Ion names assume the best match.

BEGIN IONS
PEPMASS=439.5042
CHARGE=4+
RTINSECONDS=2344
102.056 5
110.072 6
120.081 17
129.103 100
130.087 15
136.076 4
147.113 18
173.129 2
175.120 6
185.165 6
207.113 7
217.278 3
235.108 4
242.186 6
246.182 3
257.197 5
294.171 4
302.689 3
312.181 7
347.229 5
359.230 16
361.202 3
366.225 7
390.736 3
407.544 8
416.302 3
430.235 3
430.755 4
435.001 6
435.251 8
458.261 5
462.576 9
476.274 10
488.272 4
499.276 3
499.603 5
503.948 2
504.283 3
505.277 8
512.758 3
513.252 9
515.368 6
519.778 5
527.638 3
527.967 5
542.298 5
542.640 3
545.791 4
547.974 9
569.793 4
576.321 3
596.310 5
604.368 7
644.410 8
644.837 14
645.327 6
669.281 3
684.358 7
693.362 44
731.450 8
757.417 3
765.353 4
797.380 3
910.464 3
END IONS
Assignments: y1 +K = 147.113, y2 +V = 246.182, y3 +T = 347.229, y4 +E = 476.274, y5 +K = 604.368, y5 2+ = 302.689, y6 2+ +L = 359.230, y8 2+ +EE = 488.272, y9 2+ +D = 545.791, y10 2+ +T = 596.310, y11 2+ +P = 644.837, y12 2+ +P = 693.362, y12 3+ = 462.576, y13 2+ +K = 757.417, y13 3+ = 505.277, y14 3+ +K = 547.974, b2 +LK = 242.186, b7 2+ = 390.736, b9 2+ +EE = 519.778, b10 2+ +L = 576.321, b13 3+ +KET = 503.948, y1-H2O = 129.103, y1-NH3 = 130.087, y4-H2O = 458.261, y5-NH3 2+ = 294.171, y12-H2O 2+ = 684.358, p-H2O 4+ = 435.001, p-NH3 4+ = 435.251, internal KK = 257.197, Imm-E = 102.056, b13 3+ iso1 = 504.283
Call: LKKPPTDEELKETVK
Reliability: 0.99
Also possible: none close
Modified residues: none
Molecular formula: C78H135N19O26
Bond coverage: 13 of 14
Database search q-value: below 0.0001
From protein: Protein DEK (Dek, Q7TNV0)
Location: 321-335
Protein's organism: Mus musculus

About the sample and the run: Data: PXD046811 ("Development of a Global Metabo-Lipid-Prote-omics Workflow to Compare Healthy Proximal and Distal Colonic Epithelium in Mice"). Sample organism: Mus musculus. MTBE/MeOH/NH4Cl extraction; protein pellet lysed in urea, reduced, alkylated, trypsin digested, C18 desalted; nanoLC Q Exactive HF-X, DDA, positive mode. Sample details: genotype: wild type; health: healthy. Protease: trypsin. Which instrument and fragmentation? Q Exactive HF-X and HCD.